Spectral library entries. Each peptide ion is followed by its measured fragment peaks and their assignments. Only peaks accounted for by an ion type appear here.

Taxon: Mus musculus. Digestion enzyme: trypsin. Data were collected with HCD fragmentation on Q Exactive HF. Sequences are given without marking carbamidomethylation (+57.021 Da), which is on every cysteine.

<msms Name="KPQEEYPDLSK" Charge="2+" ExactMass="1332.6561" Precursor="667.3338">
<mz>129.102 130.086 136.075 147.112 216.135 226.154 234.144 347.229 559.310 603.286 658.332 658.833 722.371 775.359 980.468 987.443 1100.515 1205.559</mz>
<I>97 56 59 100 13 23 51 33 36 36 27 27 11 20 11 27 11 19</I>
<annotation>"y1-H2O" "y1-NH3" "Y immonium" "y1" "y2-H2O" "b2" "y2" "y3" "y5" "y10++" "parent-H2O++" "parent-NH3++" "y6" "b6" "y8" "b8" "b9" "y10"</annotation>
</msms>
Probability: 0.99

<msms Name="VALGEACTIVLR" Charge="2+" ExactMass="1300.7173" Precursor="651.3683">
<mz>133.043 143.118 171.112 175.119 242.149 300.155 387.272 761.438 832.472 961.509 1018.529 1131.615</mz>
<I>20 55 92 100 21 30 21 39 49 19 84 26</I>
<annotation>"C(cam) immonium" "a2" "b2" "y1" "int. ALG" "int. LGE" "y3" "y6" "y7" "y8" "y9" "y10"</annotation>
</msms>
Probability: 0.99